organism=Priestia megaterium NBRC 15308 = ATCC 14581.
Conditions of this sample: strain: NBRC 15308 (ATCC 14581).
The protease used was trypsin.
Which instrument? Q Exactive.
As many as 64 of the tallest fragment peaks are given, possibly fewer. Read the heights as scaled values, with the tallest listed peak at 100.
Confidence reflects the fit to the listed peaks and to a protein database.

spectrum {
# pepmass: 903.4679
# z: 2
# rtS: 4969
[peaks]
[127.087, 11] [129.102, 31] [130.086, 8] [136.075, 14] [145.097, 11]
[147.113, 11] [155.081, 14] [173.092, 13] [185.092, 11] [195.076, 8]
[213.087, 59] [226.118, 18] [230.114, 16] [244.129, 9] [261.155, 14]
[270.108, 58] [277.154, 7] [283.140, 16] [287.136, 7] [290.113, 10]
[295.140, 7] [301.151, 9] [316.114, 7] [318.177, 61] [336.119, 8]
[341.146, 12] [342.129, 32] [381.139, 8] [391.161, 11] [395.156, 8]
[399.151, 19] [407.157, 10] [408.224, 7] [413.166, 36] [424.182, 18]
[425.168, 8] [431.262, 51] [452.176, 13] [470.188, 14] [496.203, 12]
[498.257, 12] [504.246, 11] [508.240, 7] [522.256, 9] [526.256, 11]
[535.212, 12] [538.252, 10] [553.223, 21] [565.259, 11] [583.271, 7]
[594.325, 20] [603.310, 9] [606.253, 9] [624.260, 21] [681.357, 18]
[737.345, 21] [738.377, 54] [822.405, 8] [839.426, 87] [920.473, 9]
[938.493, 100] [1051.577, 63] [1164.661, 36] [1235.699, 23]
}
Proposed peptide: TAGPDEALIVTGSYLGNK
Assignment confidence: 99%
Modifications: none | Theoretical neutral mass: 1804.9207 Da | Error: +0.3 ppm | Matched intensity: 79% | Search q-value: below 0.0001 | Protein: SPFH domain / Band 7 family protein (BG04_2120, A0A0B6AC21) | Position in protein: 30-47 | Protein's organism: Priestia megaterium | Residues whose order the peaks leave open: T1-A2, P4-E6
Labelled peaks:
129.102	y1-H2O
130.086	y1-NH3
136.075	immonium Y
145.097	a2
147.113	y1
155.081	b2-H2O
173.092	b2
185.092	internal-PD-CO
213.087	internal-PD
226.118	internal-AGP
230.114	b3
244.129	y2-NH3
261.155	y2
270.108	internal-GPD
277.154	internal-YL
301.151	y3-NH3
316.114	internal-DEA
318.177	y3
341.146	internal-AGPD
342.129	internal-PDE
399.151	internal-GPDE
413.166	internal-PDEA
424.182	b5-H2O
431.262	y4
553.223	b6-H2O
594.325	y5
624.260	b7-H2O
681.357	y6
737.345	b8-H2O
738.377	y7
822.405	y8-NH3
839.426	y8
938.493	y9
1051.577	y10
1164.661	y11
1235.699	y12